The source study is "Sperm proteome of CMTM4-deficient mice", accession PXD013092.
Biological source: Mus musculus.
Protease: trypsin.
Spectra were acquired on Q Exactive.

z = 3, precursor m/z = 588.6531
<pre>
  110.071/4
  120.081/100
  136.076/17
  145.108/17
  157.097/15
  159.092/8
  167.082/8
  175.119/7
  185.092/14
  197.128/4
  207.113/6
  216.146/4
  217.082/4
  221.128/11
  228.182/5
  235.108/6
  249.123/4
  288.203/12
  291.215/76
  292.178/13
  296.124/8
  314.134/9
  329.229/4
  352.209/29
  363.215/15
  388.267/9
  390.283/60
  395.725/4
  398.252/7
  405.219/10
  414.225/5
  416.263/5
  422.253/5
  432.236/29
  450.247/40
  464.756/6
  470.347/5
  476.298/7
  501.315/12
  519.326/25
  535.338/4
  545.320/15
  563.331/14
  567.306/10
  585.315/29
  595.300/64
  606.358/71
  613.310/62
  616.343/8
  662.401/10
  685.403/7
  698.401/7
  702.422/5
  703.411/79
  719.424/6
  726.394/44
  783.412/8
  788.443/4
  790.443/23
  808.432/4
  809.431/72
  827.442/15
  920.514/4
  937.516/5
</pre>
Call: (itraq4)-FASYLTFSPSEVK(itraq4) (prob. 0.99)
Modifications: an iTRAQ 4-plex tag on the N-terminus and an iTRAQ 4-plex tag on K13
Elemental formula: C78[13C]6H126N16[15N]2O23
Matched intensity: 84%
Backbone bonds with an ion: 12 of 12
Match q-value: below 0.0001
Protein: Delta-1-pyrroline-5-carboxylate synthase (Aldh18a1, Q9Z110)
Residues: 650-662
Species: Mus musculus
Residues whose order the peaks leave open: none
What each peak is: 120.08 F immonium, 703.41 y5, 291.22 y1, 809.43 b6-18, 606.36 y4, 595.30 b4-18, 613.31 b4, 390.28 y2, 726.39 b5, 450.25 b3, 585.32 a4, 432.24 b3-18, 352.21 y5^2+, 519.33 y3, 790.44 y6, 136.08 Y immonium, 145.11 tag ion, 363.22 b2, 157.10 int(SP-28), 827.44 b6, 185.09 int(SP), 292.18 b1, 501.32 y3-18, 221.13 int(TF-28), 314.13 int(PSE), 167.08 int(SP-18), 296.12 int(PSE-18), 685.40 y5-18, 698.40 a5, 207.11 int(FS-28), 235.11 int(FS), 937.52 y7, 422.25 a3, 395.73 y6^2+, 249.12 int(TF), 217.08 int(SE)